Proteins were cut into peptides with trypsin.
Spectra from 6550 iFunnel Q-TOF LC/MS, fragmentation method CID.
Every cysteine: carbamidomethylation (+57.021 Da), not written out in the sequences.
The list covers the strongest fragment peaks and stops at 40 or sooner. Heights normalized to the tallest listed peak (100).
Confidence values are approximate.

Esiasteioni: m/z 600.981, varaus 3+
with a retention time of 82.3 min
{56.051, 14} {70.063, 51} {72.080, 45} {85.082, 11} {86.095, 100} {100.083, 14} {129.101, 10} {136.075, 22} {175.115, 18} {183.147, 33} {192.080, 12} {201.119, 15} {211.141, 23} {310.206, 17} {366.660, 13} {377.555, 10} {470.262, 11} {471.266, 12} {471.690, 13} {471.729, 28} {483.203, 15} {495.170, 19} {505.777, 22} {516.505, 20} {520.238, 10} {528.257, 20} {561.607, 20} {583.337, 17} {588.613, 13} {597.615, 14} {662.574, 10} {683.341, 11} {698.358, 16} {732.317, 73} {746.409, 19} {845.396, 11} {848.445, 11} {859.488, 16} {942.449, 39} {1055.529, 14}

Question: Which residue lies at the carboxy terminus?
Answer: Arginine (R).

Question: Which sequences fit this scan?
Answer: LDQLIYIPLPDEESR
Probability correct: 90%

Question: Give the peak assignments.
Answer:
  70.063 P immonium
  86.095 L/I immonium
  136.075 Y immonium
  183.147 internal-IP-CO
  211.141 internal-IP
  366.660 y6++
  470.262 b4
  471.729 y8++
  520.238 y4
  583.337 b5
  732.317 y6
  746.409 b6
  845.396 y7
  859.488 b7
  942.449 y8
  1055.529 y9